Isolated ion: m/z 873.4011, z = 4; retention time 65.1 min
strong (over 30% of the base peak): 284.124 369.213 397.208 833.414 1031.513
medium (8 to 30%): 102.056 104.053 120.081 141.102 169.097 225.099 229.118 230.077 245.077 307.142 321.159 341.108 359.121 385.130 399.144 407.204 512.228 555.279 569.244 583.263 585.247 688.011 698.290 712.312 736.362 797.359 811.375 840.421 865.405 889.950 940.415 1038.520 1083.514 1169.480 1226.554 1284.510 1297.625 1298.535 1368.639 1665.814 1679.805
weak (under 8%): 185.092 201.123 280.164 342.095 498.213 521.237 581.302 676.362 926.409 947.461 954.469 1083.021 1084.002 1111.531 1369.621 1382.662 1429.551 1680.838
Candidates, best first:
1. SHC(+71.04)IAEVENDEMPADLPSLAADFVESKDVC(+57.02)K - strong
Theoretical neutral mass: 3489.5738 Da; Error: +0.4 ppm; Protein match: Albumin (ALB, P02768); Residues: 311-341; Taxon: Homo sapiens; Observed mass: 3489.575 Da
Ion assignments: 284.12 -> int. PAD | 1031.51 -> y19^2+ | 833.41 -> y15^2+ | 369.21 -> int. PSLA | 397.21 -> int. PADL | 712.31 -> b6 | 1665.81 -> y15 | 811.38 -> b7 | 359.12 -> int. END | 1298.54 -> b11 | 225.10 -> b2 | 1297.63 -> y11 | 104.05 -> Imm-M | 102.06 -> Imm-E | 141.10 -> int. PA-CO | 688.01 -> y19^3+ | 940.42 -> b8 | 230.08 -> int. ND | 1368.64 -> y12 | 245.08 -> int. DE | 583.26 -> b5 | 307.14 -> y2 | 169.10 -> int. PA | 865.41 -> y7 | 736.36 -> y6 | 120.08 -> Imm-F | 512.23 -> b4 | 555.28 -> int. PSLAAD | 229.12 -> int. EV | 399.14 -> b3 | 889.95 -> y16^2+ | 341.11 -> int. END-H2O | 1169.48 -> b10 | 1226.55 -> y10 | 585.25 -> b10^2+ | 1429.55 -> b12 | 521.24 -> y4 | 1111.53 -> y9 | 185.09 -> int. PS | 201.12 -> int. SL | 947.46 -> y17^2+

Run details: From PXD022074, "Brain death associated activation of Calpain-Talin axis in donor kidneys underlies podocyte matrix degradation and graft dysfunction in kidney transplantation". Origin (species): Homo sapiens. Experimental condition: run type: fraction series; material: kidney cortex biopsy, pooled; fraction: gel slice 10. The enzyme used for digestion was trypsin. Note that the instrument was Q Exactive HF.